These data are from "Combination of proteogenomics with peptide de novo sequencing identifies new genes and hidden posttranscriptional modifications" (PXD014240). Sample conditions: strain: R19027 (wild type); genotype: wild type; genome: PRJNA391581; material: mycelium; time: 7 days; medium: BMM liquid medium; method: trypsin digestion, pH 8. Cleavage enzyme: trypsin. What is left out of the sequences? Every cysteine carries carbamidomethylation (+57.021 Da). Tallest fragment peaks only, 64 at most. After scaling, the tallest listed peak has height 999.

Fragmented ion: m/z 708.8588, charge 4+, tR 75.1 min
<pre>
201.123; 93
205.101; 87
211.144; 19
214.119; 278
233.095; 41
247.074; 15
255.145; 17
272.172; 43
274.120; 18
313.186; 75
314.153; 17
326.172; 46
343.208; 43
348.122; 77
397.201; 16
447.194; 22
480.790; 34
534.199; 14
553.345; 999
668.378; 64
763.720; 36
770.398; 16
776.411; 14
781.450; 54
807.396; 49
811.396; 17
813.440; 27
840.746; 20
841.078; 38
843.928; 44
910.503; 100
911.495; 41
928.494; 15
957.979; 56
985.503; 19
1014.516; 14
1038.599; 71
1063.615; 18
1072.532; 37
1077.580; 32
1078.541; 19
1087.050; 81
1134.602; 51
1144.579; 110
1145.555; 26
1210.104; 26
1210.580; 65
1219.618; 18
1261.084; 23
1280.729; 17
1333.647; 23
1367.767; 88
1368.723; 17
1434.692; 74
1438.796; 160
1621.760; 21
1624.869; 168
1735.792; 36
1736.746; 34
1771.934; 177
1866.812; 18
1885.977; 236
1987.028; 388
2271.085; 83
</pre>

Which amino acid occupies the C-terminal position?
It is arginine (R).

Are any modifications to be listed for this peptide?
No, nothing to report.

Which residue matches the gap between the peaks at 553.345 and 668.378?
The gap amounts to 115.033; the matching residue is aspartate (D) at residue mass 115.027.

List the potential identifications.
NVVTMDWTNFWASNKKEIDPIAPR - confident

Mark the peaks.
553.345 y5+; 1987.028 y17+; 214.119 b2+; 1885.977 y16+; 1771.934 y15+; 1624.869 y14+; 1438.796 y13+; 1144.579 y19++; 910.503 y8+; 201.123 internal VT; 1367.767 y12+; 205.101 internal TM-CO; 2271.085 y19-NH3+; 1087.050 y18++; 348.122 internal TMD; 313.186 b3+; 1038.599 y9+; 668.378 y6+; 781.450 y7+; 326.172 y6-NH3++; 272.172 y2+; 343.208 y3+; 233.095 internal TM; 841.078 y21+++ M+1; 1210.104 y20++; 840.746 y21+++; 211.144 internal PI; 1078.541 y18-NH3++; 985.503 y17-NH3++; 1280.729 y11+; 255.145 y2-NH3+; 397.201 b4-NH3+; 247.074 internal MD; 534.199 internal TMDW